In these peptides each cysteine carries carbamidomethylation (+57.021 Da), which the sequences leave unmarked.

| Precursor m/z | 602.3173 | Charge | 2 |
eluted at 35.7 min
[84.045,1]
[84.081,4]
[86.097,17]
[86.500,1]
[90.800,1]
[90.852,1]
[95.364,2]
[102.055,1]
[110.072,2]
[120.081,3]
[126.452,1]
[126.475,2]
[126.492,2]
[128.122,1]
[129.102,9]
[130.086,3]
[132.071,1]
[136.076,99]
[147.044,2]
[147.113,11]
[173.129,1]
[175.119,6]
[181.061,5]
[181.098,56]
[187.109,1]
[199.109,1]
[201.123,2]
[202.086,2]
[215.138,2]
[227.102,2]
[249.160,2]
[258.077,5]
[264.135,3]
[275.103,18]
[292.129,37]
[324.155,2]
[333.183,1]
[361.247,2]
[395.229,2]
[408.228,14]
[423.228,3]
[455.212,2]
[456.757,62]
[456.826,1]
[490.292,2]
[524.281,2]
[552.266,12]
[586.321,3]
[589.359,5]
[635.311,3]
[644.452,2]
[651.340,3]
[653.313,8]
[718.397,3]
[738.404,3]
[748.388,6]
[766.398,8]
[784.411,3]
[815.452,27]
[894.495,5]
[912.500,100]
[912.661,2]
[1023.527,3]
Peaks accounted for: [(147.113, "y1 +K"), (361.247, "y3 +TL"), (490.292, "y4 +E"), (589.359, "y5 +V"), (718.397, "y6 +E"), (815.452, "y7 +P"), (408.228, "y7++"), (912.500, "y8 +P"), (456.757, "y8++"), (292.129, "b2 +YQ"), (129.102, "y1-H2O"), (130.086, "y1-NH3"), (894.495, "y8-H2O"), (1023.527, "y9-NH3"), (275.103, "b2-NH3"), (264.135, "a2"), (199.109, "internal PE-CO"), (215.138, "internal TL"), (227.102, "internal PE"), (324.155, "internal PPE"), (455.212, "internal PEVE"), (552.266, "internal PPEVE"), (653.313, "internal PPEVET"), (84.045, "imm. E-H2O"), (84.081, "imm. K-NH3"), (86.097, "imm. L/I"), (102.055, "imm. E"), (136.076, "imm. Y")]
Ranking: {"YQPPEVETLK": "confident"}
Mass error: +1.4 ppm
Explained intensity: 77%
Bond coverage: 7 of 9
Source protein: Protein kinase domain-containing protein (SMACR_04710, A0A8S8ZVJ7)
Observed mass: 1202.620 Da
Order not shown by the fragments: Y1-Q2, T8-L9

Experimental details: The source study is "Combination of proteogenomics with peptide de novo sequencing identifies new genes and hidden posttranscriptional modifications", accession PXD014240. The biological material was derived from Sordaria macrospora. Sample details: strain: R19027 (wild type); genotype: wild type; genome: PRJNA391581; material: mycelium; time: 7 days; medium: BMM liquid medium; method: trypsin digestion, pH 8. Digestion: trypsin.